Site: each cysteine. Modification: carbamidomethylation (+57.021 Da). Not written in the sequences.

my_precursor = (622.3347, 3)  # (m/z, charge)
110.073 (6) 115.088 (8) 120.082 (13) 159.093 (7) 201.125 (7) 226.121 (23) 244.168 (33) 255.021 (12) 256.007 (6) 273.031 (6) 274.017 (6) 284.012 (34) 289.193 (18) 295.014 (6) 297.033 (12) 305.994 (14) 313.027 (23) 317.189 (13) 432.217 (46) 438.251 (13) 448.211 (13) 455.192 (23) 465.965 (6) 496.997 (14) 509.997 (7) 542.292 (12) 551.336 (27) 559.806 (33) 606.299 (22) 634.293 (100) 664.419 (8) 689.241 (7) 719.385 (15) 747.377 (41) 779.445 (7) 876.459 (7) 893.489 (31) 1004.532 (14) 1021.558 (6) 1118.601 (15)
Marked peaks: 244.168 y2 +PK, 438.251 y4 +GH, 551.336 y5 +L, 664.419 y6 +L, 779.445 y7 +D, 893.489 y8 +N, 1021.558 y9 +Q, 1118.601 y10 +P, 559.806 y10^2, 876.459 y8-17, 1004.532 y9-17, 455.192 int PQND, 110.073 immonium H, 159.093 immonium W
Match: (+43.01)-LYKWLPQNDLLGHPK
P(correct): 65%
Other candidates: (+43.01)-LYKWIPQNDLLGHPK (25%)
Mass alone cannot separate the I and L versions.
Precursor neutral mass: 1863.982 Da

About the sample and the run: The sample derives from Homo sapiens. Proteins were proteolysed with trypsin. Fragmentation mode: HCD.